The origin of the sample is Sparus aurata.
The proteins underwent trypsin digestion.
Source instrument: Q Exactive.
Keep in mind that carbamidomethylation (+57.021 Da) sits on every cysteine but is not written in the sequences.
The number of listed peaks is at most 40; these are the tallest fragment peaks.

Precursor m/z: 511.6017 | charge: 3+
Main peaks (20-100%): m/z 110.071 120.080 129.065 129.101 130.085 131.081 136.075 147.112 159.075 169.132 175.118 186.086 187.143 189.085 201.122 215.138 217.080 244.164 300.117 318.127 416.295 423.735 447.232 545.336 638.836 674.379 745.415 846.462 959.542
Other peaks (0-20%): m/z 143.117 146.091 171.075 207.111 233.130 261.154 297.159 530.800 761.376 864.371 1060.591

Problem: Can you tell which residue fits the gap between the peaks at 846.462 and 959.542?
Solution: The gap amounts to 113.080; the matching residue is leucine or isoleucine (L/I) at residue mass 113.084.

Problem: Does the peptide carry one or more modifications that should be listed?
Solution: Nope.

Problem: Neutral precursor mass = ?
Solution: The calculation (m/z − 1.00728) × 3 returns 1531.783 Da.

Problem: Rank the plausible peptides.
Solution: AGQSETLTAEELRK
Posterior probability: 0.99
Other possibilities: none in contention

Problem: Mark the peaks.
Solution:
- 846.462: y7
- 129.101: y1-H2O
- 129.065: b2
- 745.415: y6
- 674.379: y5
- 147.112: y1
- 638.836: y11++
- 318.127: int SET
- 959.542: y8
- 300.117: int SET-H2O
- 423.735: y7++
- 416.295: y3
- 545.336: y4
- 130.085: y1-NH3
- 530.800: y9++
- 1060.591: y9

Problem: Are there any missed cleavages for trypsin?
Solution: 1 left uncut: after R13.